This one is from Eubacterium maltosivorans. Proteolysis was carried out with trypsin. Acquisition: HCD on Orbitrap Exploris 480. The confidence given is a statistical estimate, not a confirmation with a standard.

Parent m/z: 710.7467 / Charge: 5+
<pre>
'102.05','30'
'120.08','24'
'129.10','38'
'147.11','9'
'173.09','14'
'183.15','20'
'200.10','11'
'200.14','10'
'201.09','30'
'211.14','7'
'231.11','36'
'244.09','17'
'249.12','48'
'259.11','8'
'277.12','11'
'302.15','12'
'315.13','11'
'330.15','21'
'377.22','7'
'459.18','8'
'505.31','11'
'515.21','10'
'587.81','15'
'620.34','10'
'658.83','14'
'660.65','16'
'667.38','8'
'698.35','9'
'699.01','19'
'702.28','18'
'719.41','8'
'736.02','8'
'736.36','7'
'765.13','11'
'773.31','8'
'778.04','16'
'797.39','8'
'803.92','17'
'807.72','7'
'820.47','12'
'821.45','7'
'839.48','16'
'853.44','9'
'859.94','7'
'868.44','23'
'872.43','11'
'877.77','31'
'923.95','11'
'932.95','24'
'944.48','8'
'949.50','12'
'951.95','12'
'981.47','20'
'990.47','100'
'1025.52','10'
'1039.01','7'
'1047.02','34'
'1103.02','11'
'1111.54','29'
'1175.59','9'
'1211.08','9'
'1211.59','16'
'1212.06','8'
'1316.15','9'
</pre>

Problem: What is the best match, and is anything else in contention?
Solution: EFAENEAKPIAQEIDEEERFPQETVDKMVK
How sure: near certain

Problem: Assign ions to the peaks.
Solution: 102.05 = a1; 120.08 = Imm-F; 129.10 = y1-H2O; 147.11 = y1; 173.09 = int(AE-CO); 183.15 = int(PI-CO); 200.10 = int(AQ); 200.14 = int(AK); 201.09 = int(AE); 211.14 = int(PI); 244.09 = int(EN); 249.12 = a2; 259.11 = b2-H2O; 277.12 = b2; 315.13 = int(AEN); 330.15 = b3-H2O; 377.22 = y3; 459.18 = b4-H2O; 505.31 = y4; 587.81 = y10 2+; 620.34 = y5; 660.65 = y16 3+; 698.35 = y17 3+; 702.28 = b6-H2O; 719.41 = y6; 773.31 = b7-H2O; 803.92 = y13 2+; 807.72 = y20 3+; 820.47 = y7; 859.94 = y14-NH3 2+; 868.44 = y14 2+; 877.77 = y22 3+; 923.95 = y15-H2O 2+; 932.95 = y15 2+; 949.50 = y8; 981.47 = y16-H2O 2+; 990.47 = y16 2+; 1047.02 = y17 2+; 1103.02 = y18-NH3 2+; 1111.54 = y18 2+; 1211.08 = y20 2+; 1211.59 = y20 2+ isotope; 1316.15 = y22 2+

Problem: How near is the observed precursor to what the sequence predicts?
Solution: We calculate m/z 710.7469, so the error is -0.3 ppm.